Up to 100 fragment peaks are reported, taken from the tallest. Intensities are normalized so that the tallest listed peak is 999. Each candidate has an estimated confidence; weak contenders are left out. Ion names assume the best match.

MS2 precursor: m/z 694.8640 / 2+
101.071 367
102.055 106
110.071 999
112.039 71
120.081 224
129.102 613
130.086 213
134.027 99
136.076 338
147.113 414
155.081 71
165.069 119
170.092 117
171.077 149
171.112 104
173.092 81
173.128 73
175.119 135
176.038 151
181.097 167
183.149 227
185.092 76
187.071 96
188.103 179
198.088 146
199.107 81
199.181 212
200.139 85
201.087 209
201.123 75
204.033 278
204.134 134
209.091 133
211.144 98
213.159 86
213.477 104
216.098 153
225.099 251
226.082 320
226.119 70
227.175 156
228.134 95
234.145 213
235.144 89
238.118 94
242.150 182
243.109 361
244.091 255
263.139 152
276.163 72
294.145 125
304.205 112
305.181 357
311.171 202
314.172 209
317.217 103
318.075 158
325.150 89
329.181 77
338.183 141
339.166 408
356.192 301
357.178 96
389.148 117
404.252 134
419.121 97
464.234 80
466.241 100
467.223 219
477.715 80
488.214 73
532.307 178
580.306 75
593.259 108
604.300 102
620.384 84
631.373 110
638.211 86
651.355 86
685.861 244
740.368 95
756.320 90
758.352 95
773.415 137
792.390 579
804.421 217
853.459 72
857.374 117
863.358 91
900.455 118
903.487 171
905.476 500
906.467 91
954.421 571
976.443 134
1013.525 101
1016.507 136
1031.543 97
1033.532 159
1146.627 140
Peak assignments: y1 = 147.113 | y2 = 234.145 | y3 = 305.181 | y4 = 404.252 | y5 = 532.307 | y6 = 631.373 | y7 = 792.390 | y8 = 905.476 | y9 = 1033.532 | y10 = 1146.627 | b2 = 243.109 | b3 = 356.192 | b6 = 758.352 | y1-H2O = 129.102 | y1-NH3 = 130.086 | y9-NH3 = 1016.507 | b2-H2O = 225.099 | b2-NH3 = 226.082 | b3-H2O = 338.183 | b3-NH3 = 339.166 | b4-H2O = 466.241 | b4-NH3 = 467.223 | b5-NH3 = 580.306 | a1 = 101.071 | p-H2O^2 = 685.861 | internal C[+58.0055]VQ = 389.148 | internal C[+58.0055]VQV = 488.214
Proposed sequence: QNLQIC[+58.0055]VQVASK
Confidence in the match: 0.50
Also possible: QNLQLC[+58.0055]VQVASK - 0.50
Measured neutral mass: 1387.713 Da

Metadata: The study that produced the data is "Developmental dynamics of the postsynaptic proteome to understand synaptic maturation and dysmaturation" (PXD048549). Organisms in this study: Callithrix jacchus and Mus musculus. Digestion enzyme: trypsin. Acquisition: HCD on Q Exactive HF-X.